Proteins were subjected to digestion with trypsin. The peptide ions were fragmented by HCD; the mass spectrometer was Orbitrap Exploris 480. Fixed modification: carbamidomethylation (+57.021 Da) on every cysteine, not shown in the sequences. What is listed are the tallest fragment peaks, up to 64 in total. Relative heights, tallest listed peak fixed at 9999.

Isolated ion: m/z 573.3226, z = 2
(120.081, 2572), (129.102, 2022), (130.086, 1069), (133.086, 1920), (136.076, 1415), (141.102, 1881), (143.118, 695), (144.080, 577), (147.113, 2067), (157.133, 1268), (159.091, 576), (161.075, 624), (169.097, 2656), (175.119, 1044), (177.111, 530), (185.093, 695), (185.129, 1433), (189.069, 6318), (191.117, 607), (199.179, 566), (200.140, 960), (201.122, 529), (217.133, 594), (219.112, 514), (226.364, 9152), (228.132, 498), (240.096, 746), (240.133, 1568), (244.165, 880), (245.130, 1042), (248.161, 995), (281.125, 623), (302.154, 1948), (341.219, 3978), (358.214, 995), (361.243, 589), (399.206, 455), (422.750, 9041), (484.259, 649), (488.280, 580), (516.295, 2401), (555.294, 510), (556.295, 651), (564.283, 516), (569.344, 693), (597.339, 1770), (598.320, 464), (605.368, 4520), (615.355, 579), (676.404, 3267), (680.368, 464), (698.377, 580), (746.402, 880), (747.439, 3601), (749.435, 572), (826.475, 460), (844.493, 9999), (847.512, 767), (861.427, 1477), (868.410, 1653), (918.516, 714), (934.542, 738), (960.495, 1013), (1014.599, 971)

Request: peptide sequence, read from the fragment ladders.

The 2+ precursor ion, m/z 573.3226, has neutral mass 1144.631 Da.

y series | from C-terminus | start H2O + H+ (19.018):
y1 147.113: +128.095 = K
y2 248.161: +101.048 = T
y3 361.243: +113.082 = L/I
y5 605.368: +244.125 = a gap that may be F + P, or L/I + M (this step gives no order)
y6 676.404: +71.036 = A
y7 747.439: +71.035 = A
y8 844.493: +97.054 = P
y10 1014.599: +170.106 = a gap that may be A + V, or G + L/I (this step gives no order)
Remaining mass between the last y ion and MH+: 131.04 = M

The b series goes from the N-terminus, and its starting value is a proton (1.007):
b2 189.069: +188.062 = a gap that may be G + M, or S + T (this step gives no order)
b3 302.154: +113.085 = L/I
b4 399.206: +97.052 = P

Joining the ladders at b 189.069 and y 1014.599: 57.02 = G

The steps fix MGLPAA[gap 244.125]LTK, where a mass stands for residues that they leave open. L = Leu or Ile.

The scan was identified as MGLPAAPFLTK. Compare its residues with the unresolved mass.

The gap of 244.125 is PF, calculated 244.121.
The peptide's calculated mass is 1144.631 Da.

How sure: very strong
Matched peaks:
* 120.081 = Imm-F
* 129.102 = y1-H2O
* 130.086 = y1-NH3
* 141.102 = int(PA-CO)
* 147.113 = y1
* 161.075 = a2
* 169.097 = int(PA)
* 189.069 = b2
* 217.133 = int(PF-CO)
* 240.133 = int(PAA)
* 245.130 = int(PF)
* 248.161 = y2
* 302.154 = b3
* 358.214 = int(PFL)
* 361.243 = y3
* 399.206 = b4
* 422.750 = y8 2+
* 484.259 = int(PAAPF)
* 597.339 = int(PAAPFL)
* 605.368 = y5
* 676.404 = y6
* 747.439 = y7
* 826.475 = y8-H2O
* 844.493 = y8
* 1014.599 = y10